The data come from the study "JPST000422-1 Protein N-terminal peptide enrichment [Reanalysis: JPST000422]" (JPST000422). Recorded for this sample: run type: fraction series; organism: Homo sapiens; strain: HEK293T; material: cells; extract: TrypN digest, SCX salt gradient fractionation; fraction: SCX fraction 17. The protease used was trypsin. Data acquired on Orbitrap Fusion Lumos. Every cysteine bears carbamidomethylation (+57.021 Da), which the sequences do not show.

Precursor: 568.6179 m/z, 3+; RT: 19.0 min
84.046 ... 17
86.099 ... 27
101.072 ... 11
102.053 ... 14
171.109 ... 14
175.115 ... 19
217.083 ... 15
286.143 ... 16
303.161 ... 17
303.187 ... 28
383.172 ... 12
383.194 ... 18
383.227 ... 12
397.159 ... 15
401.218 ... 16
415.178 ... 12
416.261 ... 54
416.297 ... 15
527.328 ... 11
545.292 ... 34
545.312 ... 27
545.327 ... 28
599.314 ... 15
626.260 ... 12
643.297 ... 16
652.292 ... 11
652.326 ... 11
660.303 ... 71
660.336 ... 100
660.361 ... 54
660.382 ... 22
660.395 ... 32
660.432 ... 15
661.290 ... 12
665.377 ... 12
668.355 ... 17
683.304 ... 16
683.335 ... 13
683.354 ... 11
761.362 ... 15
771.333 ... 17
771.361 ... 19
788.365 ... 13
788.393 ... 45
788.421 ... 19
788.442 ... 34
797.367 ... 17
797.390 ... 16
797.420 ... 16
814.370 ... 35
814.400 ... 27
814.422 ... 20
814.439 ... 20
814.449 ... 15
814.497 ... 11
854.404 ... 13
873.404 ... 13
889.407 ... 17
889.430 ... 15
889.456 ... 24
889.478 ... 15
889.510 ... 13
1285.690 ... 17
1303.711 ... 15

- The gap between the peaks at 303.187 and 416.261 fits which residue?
  The distance between the peaks is 113.074, which fits the residue mass of leucine or isoleucine (L/I), 113.084.

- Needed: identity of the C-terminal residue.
  R, that is, arginine.

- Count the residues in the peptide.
  15 residues.

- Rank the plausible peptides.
    LGTEPTSETQDELQR, 99%

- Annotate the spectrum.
  y1 = 175.115, y2 = 303.187, y3 = 416.261, y4 = 545.312, y5 = 660.336, y6 = 788.393, y7 = 889.430, y11++ = 652.326, b2 = 171.109, b4 = 401.218, b6 = 599.314, y2-NH3 = 286.143, y5-NH3 = 643.297, y6-NH3 = 771.361, b4-H2O = 383.194, b7-H2O = 668.355, b8-H2O = 797.367, Imm-E-H2O = 84.046, Imm-L/I = 86.099, Imm-Q = 101.072, Imm-E = 102.053

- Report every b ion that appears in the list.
  b2, b4 and b6.

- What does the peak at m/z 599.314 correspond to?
  m/z 599.314 is identified as b6, representing the first 6 residues (LGTEPT), charge 1+.

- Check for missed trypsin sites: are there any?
  No, none.

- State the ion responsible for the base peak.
  The ion y5 gives the peak at m/z 660.336; it corresponds to the last 5 residues (DELQR), charge 1+.